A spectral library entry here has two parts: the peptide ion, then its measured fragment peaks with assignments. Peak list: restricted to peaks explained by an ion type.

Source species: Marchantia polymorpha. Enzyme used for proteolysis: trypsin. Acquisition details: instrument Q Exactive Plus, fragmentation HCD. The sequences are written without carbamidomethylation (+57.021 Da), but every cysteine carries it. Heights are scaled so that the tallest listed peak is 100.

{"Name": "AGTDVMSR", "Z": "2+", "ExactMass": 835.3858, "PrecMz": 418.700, "mz": [101.071,129.066,131.081,141.066,159.075,175.118,189.087,199.070,212.102,217.081,230.113,245.123,262.150,327.128,345.139,345.663,374.175,376.164,393.190,409.693,426.195,492.258,607.285,708.332,747.343,765.352], "rel": [13,28,6,7,8,22,8,15,5,15,10,9,25,11,6,16,100,5,86,23,5,83,81,23,13,30], "annotation": ["a2+","b2+","GT-CO internal","GT-H2O internal","GT internal","y1+","TD-CO internal","TD-H2O internal","b3-H2O+","TD internal","b3+","y2-NH3+","y2+","b4-H2O+","b4+","y6-H2O++","y7-H2O++","y3-NH3+","y3+","precursor-H2O++","b5-H2O+","y4+","y5+","y6+","y7-H2O+","y7+"]}
Estimated probability: 99%